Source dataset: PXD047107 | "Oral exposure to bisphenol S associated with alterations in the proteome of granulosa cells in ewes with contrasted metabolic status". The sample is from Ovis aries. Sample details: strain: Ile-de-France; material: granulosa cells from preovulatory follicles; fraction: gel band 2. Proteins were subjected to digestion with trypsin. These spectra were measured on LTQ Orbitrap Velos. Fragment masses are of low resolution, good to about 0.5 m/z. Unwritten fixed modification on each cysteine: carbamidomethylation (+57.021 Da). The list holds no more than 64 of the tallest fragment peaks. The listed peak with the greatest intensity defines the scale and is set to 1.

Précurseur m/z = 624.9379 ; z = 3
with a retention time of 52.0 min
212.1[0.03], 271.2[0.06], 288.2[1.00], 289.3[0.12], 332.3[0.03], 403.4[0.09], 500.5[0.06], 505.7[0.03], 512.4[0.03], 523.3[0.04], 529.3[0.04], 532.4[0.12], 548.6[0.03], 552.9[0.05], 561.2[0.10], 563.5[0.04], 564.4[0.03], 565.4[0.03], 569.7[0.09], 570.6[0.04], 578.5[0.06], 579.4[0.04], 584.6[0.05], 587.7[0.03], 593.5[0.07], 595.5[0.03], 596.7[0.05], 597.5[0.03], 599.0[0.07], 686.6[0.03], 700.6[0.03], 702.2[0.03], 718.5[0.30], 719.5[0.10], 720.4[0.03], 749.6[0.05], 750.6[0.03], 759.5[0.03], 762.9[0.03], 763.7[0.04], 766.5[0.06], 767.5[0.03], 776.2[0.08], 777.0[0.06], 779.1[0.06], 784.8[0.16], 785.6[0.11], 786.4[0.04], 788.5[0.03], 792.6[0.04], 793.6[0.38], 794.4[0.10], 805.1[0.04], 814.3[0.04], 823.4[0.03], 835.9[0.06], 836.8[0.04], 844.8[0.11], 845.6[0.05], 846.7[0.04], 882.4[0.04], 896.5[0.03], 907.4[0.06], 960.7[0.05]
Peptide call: unknown